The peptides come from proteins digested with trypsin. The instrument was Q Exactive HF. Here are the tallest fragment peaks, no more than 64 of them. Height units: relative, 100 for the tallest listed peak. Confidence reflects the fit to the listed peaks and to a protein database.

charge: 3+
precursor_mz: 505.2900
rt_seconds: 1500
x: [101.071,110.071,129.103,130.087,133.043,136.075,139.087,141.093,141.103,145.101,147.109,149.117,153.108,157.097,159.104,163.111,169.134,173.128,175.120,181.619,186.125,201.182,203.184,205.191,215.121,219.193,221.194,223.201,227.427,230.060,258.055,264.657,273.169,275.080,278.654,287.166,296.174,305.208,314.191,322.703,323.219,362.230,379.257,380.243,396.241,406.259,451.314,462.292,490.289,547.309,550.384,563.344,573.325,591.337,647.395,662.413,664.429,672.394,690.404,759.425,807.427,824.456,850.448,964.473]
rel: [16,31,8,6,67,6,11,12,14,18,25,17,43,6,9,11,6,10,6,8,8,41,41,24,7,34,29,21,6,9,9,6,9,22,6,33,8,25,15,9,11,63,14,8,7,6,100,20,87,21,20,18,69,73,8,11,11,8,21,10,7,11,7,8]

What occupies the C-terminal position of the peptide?
That is lysine (K).

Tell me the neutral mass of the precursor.
First m/z − 1.00728, then × 3: 1512.848 Da.

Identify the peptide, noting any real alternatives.
[iTRAQ8plex]-GQTVC[Carbamidomethyl]NVK[iTRAQ8plex], 99%

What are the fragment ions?
ion	m/z
immonium Q	101.07
immonium C(cam)	133.04
internal C[Carbamidomethyl]N	275.08
intact tag	305.21
b1	362.23
y1	451.31
a2	462.29
b2	490.29
y2	550.38
a3	563.34
b3-H2O	573.33
b3	591.34
y3-NH3	647.40
a4	662.41
y3	664.43
b4-H2O	672.39
b4	690.40
y4-NH3	807.43
y4	824.46
b5	850.45
b6	964.47

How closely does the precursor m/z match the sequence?
Referenced to the computed m/z of 505.2921, the error is -4.1 ppm.